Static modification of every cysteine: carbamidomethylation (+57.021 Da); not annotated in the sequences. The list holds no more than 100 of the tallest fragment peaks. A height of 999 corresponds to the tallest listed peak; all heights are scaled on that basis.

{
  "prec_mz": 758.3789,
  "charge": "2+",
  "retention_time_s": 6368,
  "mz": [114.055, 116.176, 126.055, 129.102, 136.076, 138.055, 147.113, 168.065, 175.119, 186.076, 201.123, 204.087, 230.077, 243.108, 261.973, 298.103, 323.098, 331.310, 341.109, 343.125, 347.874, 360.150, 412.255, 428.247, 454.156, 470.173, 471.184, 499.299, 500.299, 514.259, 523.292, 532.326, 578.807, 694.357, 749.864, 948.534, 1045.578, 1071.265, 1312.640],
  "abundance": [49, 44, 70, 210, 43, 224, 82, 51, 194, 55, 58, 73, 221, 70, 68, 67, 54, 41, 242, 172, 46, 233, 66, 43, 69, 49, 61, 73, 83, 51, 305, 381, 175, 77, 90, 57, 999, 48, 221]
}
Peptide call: (ac)-ADNQPSSNKPLFR
How sure: 99%
Calculated monoisotopic mass: 1514.7478 Da
Intensity explained: 55%
Backbone bonds with an ion: 6 of 12
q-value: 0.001
From protein: Zinc finger ZPR1-type domain-containing protein (TRIADDRAFT_63291, B3RTP6)
Residues the ladder does not order: D2-N3, S6-K9, P10-F12
Assigned peaks: 114.055: b1; 175.119: y1; 230.077: internal DN; 243.108: internal NQ; 343.125: b3; 454.156: b4-NH3; 471.184: b4; 514.259: internal PSSNK; 523.292: y9²⁺; 532.326: y4; 578.807: y10-NH3²⁺; 749.864: prec-NH3²⁺; 948.534: y8; 1045.578: y9

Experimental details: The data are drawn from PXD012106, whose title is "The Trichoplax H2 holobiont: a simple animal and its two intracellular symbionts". The biological source of the sample is Trichoplax sp. H2. Sample details: material: whole animals. The protease used was trypsin. Data were collected with HCD fragmentation on Q Exactive.